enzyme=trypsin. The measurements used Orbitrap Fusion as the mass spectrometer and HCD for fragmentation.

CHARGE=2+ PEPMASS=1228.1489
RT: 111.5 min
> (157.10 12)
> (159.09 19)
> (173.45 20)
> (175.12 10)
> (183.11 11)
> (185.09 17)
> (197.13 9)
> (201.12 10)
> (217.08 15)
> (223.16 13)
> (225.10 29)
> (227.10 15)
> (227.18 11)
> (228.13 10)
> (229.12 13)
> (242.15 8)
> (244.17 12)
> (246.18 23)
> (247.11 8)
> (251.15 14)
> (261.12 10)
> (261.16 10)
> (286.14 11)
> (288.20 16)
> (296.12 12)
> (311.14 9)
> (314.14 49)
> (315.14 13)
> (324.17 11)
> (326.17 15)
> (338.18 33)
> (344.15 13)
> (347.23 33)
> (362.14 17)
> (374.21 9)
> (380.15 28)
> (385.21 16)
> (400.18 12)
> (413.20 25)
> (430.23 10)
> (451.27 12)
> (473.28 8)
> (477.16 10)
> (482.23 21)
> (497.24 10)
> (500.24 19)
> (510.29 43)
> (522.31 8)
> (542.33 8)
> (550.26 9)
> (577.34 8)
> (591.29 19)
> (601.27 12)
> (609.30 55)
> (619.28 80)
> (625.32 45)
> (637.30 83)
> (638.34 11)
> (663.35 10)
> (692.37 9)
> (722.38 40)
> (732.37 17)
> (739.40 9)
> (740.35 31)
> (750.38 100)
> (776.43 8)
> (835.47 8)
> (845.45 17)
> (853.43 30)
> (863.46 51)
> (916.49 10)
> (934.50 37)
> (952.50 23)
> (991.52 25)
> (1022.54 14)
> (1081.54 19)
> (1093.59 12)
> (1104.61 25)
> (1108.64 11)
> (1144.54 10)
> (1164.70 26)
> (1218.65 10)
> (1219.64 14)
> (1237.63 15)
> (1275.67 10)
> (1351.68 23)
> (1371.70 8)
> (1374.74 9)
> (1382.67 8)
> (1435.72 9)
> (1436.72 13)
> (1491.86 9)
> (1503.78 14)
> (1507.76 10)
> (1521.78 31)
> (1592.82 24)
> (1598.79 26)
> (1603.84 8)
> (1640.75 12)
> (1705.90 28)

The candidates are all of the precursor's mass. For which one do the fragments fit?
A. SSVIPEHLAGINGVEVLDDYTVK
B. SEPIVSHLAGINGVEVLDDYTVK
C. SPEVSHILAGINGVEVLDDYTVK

C, which is SPEVSHILAGINGVEVLDDYTVK. Ion matches (b and y): 23 for A, 25 for B and 28 for C.

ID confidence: probable
Fragment matches:
ion	m/z
y2	246.18
y3	347.23
y4	510.29
y5	625.32
y6	740.35
y7	853.43
y8	952.50
y9	1081.54
y11	1237.63
y12	1351.68
y14	1521.78
y15	1592.82
y16	1705.90
b2	185.09
b3	314.14
b4	413.20
b5	500.24
b6	637.30
b7	750.38
b8	863.46
b9	934.50
b10	991.52
b11	1104.61
b12	1218.65
b13	1275.67
b13 2+	638.34
b14	1374.74
b15	1503.78
b3-H2O	296.12
b5-H2O	482.23
b6-H2O	619.28
b7-H2O	732.37
b8-H2O	845.45
b9-H2O	916.49
a2	157.10
a3	286.14
a4	385.21
a6	609.30
a7	722.38
a8	835.47
int TV-H2O	183.11
int TV	201.12
int HI-CO	223.16
int SH	225.10
int PE	227.10
int IL	227.18
int IN	228.13
int EV	229.12
int LAG	242.15
int HI	251.15
int VSH	324.17
int PEV	326.17
int SHI	338.18
int LDD	344.15
int DYT-H2O	362.14
int DYT	380.15
int NGVE	400.18
int SHIL	451.27
int PEVSH	550.26
int PEVSHI	663.35
b12 13C	1219.64